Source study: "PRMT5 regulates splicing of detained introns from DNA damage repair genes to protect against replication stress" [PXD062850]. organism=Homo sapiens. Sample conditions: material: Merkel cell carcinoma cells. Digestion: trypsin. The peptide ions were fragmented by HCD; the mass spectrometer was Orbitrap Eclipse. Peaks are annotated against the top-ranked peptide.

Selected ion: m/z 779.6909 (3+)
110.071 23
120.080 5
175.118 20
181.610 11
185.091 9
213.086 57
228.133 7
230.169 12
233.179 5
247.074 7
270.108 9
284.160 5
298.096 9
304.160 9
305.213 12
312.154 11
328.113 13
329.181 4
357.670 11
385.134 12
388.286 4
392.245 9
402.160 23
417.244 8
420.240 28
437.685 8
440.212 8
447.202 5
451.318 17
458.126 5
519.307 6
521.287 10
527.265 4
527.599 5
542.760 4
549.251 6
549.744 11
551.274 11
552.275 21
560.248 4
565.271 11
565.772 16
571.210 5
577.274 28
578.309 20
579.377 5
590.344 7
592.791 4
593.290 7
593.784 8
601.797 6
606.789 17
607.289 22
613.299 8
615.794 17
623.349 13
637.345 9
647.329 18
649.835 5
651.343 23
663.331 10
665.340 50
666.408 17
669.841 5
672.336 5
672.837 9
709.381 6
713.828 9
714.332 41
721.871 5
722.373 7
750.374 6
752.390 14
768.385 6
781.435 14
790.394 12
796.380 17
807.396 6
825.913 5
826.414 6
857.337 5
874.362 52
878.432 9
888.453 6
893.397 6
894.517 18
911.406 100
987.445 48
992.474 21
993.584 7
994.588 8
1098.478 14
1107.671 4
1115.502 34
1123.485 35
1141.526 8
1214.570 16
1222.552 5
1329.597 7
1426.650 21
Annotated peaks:
m/z 175.12: y1 +R
m/z 304.16: y2 +E
m/z 417.24: y3 +I
m/z 577.27: y4 +C[Carbamidomethyl]
m/z 714.33: y5 +H
m/z 357.67: y5^2+
m/z 874.36: y6 +C[Carbamidomethyl]
m/z 437.69: y6^2+
m/z 987.45: y7 +L
m/z 1115.50: y8 +Q
m/z 1214.57: y9 +V
m/z 1329.60: y10 +D
m/z 1426.65: y11 +P
m/z 713.83: y11^2+
m/z 420.24: b1 +[TMTpro]-D
m/z 521.29: b2 +T
m/z 578.31: b3 +G
m/z 665.34: b4 +S
m/z 796.38: b5 +M
m/z 911.41: b6 +D
m/z 1123.49: b8 +PD
m/z 1222.55: b9 +V
m/z 560.25: y4-NH3
m/z 857.34: y6-NH3
m/z 1098.48: y8-NH3
m/z 549.25: y8-H2O^2+
m/z 549.74: y8-NH3^2+
m/z 647.33: b4-H2O
m/z 893.40: b6-H2O
m/z 392.25: a1
m/z 637.35: a4
m/z 768.39: a5
m/z 185.09: int. DP-CO
m/z 213.09: int. DP
m/z 228.13: int. VQ
m/z 247.07: int. MD
m/z 298.10: int. C[Carbamidomethyl]H
m/z 312.15: int. PDV
m/z 328.11: int. DPD
m/z 440.21: int. PDVQ
m/z 458.13: int. C[Carbamidomethyl]HC[Carbamidomethyl]
m/z 571.21: int. LC[Carbamidomethyl]HC[Carbamidomethyl]
m/z 110.07: imm. H
m/z 305.21: tag ion
Shortlist:
  [TMTpro]-DTGSMDPDVQLC[Carbamidomethyl]HC[Carbamidomethyl]IER | confident
Mass error: -0.5 ppm
Species: Homo sapiens
Likely interfering peptide: [TMTpro]-DVAC[Carbamidomethyl]GANHTLVLDSQK[TMTpro], 3+, precursor 779.42. Ions: y1 451.32, b2 519.31, y2 579.38, b3 590.34, y3 666.41, b4 750.37, y4 781.44, b5 807.40, b6 878.43, y5 894.52, b7 992.47, y6 993.58